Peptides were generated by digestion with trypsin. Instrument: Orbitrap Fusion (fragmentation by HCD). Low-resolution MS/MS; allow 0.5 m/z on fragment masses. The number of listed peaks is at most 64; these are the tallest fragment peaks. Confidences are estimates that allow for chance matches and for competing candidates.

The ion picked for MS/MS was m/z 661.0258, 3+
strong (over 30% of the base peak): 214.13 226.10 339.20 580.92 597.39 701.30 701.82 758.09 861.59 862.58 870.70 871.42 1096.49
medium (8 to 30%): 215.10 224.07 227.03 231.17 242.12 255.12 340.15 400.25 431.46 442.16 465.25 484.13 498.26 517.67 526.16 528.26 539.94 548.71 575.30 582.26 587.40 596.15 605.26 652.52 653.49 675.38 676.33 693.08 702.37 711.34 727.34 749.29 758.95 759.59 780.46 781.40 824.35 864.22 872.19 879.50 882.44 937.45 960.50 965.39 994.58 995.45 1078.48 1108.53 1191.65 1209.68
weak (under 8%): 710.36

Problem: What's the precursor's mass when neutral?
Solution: Mass (neutral) 1980.056 Da, computed as (m/z − 1.00728) × 3.

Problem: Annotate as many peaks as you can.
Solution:
* 214.13 = a2
* 226.10 = y2-H2O
* 242.12 = b2
* 339.20 = b3
* 400.25 = y3
* 431.46 = y6^2+
* 528.26 = y4
* 580.92 = y14^3+
* 596.15 = y9^2+
* 675.38 = y5
* 701.82 = y11^2+
* 727.34 = b12^2+
* 758.09 = y12^2+
* 861.59 = y6
* 870.70 = y14^2+
* 960.50 = y7

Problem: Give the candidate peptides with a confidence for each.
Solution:
#1 QIPQLPNTEVWFQRPK | 99%

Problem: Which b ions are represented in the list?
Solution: b2, b3 and b12.

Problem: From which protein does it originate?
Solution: ATP phosphoribosyltransferase 1, chloroplastic (HISN1A, Q9S762), residues 114 to 129 (not unique: other genes encoding it, 7).